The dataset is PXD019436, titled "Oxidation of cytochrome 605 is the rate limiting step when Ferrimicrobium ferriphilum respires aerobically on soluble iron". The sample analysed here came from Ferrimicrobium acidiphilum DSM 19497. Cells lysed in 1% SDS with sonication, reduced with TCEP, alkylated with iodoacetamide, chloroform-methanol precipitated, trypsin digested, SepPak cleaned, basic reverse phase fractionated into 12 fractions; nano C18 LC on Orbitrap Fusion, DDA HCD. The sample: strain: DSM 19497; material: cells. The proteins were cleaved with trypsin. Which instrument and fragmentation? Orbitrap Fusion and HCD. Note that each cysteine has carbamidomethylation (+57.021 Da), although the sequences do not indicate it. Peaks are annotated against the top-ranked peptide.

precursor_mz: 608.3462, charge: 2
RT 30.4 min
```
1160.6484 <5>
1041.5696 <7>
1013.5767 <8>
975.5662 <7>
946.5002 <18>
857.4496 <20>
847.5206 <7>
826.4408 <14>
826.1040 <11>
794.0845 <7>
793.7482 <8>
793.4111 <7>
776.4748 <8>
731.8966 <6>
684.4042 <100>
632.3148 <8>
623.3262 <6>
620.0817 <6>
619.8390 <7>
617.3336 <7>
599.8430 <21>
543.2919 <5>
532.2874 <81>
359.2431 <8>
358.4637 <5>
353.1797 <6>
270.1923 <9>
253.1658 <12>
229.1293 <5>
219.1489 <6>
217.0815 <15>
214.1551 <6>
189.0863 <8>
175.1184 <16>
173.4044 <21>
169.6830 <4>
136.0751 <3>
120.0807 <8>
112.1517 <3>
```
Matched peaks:
120.0807: immonium F
175.1184: y1
229.1293: y2-NH3
253.1658: b2-NH3
270.1923: b2
359.2431: y3
532.2874: b4
543.2919: y9-NH3++
684.4042: y6
857.4496: b7
946.5002: y8
1013.5767: a9
1041.5696: b9
Shortlist:
- LRFDPVELAR: 0.70
Observed mass: 1214.678 Da